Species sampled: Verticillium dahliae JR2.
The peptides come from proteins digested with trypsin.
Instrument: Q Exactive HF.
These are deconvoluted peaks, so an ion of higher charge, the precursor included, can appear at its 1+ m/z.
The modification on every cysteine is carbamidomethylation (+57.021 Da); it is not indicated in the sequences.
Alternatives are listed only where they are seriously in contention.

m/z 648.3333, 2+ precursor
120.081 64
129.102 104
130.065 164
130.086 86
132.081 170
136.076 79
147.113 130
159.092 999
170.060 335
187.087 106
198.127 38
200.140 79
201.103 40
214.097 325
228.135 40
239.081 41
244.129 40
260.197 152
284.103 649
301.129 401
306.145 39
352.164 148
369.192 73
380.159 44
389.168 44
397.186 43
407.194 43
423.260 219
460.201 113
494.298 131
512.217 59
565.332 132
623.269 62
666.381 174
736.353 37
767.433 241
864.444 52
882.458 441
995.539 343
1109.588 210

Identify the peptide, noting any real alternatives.
WNIDTTAAYLK
Confidence: very strong

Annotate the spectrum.
147.113 -> y1, 260.197 -> y2, 423.260 -> y3, 494.298 -> y4, 565.332 -> y5, 666.381 -> y6, 767.433 -> y7, 882.458 -> y8, 995.539 -> y9, 1109.588 -> y10, 301.129 -> b2, 129.102 -> y1-H2O, 130.086 -> y1-NH3, 864.444 -> y8-H2O, 284.103 -> b2-NH3, 397.186 -> b3-NH3, 512.217 -> b4-NH3, 200.140 -> NI-CO internal, 228.135 -> NI internal, 244.129 -> TAA internal, 306.145 -> AAY internal, 389.168 -> DTTA internal, 407.194 -> TAAY internal, 136.076 -> imm. Y, 159.092 -> imm. W